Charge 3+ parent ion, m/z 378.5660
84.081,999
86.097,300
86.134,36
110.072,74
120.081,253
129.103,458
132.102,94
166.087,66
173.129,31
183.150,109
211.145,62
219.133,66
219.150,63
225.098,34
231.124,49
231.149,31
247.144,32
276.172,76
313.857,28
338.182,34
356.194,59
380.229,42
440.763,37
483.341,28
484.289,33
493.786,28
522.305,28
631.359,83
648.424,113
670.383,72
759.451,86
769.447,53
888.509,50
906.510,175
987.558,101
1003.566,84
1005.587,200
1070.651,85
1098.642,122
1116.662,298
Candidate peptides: {"KVFKFKHSL": 0.99}
Mods: none | Calculated monoisotopic mass: 1132.6757 Da | Mass error: +0.4 ppm | Explained intensity: 56% | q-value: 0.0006 | From protein: Zinc finger protein ZFAT (ZFAT, Q9P243) | Species: Homo sapiens | Observed mass: 1132.676 Da | Order not shown by the fragments: none
Annotated peaks: 132.10 y1, 219.13 y2, 356.19 y3, 484.29 y4, 631.36 y5, 759.45 y6, 380.23 y6++, 906.51 y7, 1005.59 y8, 338.18 y3-H2O, 888.51 y7-H2O, 211.15 b2-NH3, 522.31 internal-VFKF, 84.08 imm K-NH3, 86.10 imm L/I, 110.07 imm H, 120.08 imm F

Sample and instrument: Sample: Homo sapiens. The sample: extract: MHC class I immunoprecipitated peptides. These are peptides measured without any protease digest. Instrument of acquisition: orbitrap.